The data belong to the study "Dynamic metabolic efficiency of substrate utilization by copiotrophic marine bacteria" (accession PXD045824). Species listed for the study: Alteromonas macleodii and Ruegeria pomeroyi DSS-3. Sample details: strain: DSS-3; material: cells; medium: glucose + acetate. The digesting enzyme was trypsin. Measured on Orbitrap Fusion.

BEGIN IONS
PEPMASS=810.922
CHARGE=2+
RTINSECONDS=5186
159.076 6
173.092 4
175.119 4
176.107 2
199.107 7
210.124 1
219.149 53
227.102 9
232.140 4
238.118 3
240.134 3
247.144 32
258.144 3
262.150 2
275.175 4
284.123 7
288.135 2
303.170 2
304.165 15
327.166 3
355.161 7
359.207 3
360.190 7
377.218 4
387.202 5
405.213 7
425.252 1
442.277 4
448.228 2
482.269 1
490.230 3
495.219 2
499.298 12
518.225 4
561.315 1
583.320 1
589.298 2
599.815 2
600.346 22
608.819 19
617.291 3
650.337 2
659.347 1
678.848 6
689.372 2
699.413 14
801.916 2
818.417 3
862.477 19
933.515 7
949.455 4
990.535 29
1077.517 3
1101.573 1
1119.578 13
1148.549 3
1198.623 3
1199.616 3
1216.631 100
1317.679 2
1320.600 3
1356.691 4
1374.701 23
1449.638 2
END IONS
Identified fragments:
175.12,y1
232.14,y2
442.28,y4
499.30,y5
600.35,y6
699.41,y7
862.48,y8
933.52,y9
990.54,y10
1119.58,y11
1216.63,y12
608.82,y12²⁺
1317.68,y13
659.35,y13²⁺
1374.70,y14
247.14,b2
304.17,b3
405.21,b4
425.25,y4-NH3
482.27,y5-NH3
583.32,y6-NH3
1101.57,y11-H2O
1198.62,y12-H2O
599.82,y12-H2O²⁺
650.34,y13-H2O²⁺
1356.69,y14-H2O
678.85,y14-H2O²⁺
387.20,b4-H2O
219.15,a2
377.22,a4
801.92,prec-H2O²⁺
159.08,int. GT
199.11,int. TP
227.10,int. PE
240.13,int. VGT-H2O
258.14,int. VGT
284.12,int. PEG
355.16,int. PEGA
518.23,int. PEGAY
617.29,int. PEGAYV
1199.62,y12-H2O+i
Likeliest peptide: FVGTPEGAYVTGPLGR (99%)
Formula: C74H113N19O22 | Theoretical neutral mass: 1619.8308 Da | Cleavages seen: 13 of 15 | Source protein: Histidinol-phosphatase (SPO2958, Q5LP90) | Protein positions: 129-144 | Taxon: Ruegeria pomeroyi | Residues the ladder does not order: F1-V2, P13-L14
Probable co-eluting peptide: TAEGDAQMEQLWSR [z=2] - b2 173.09, y2 262.15, y3 448.23, y4 561.32, y5 689.37, y6 818.42, y7 949.46, y8 1077.52, y9 1148.55, y11 1320.60, y12 1449.64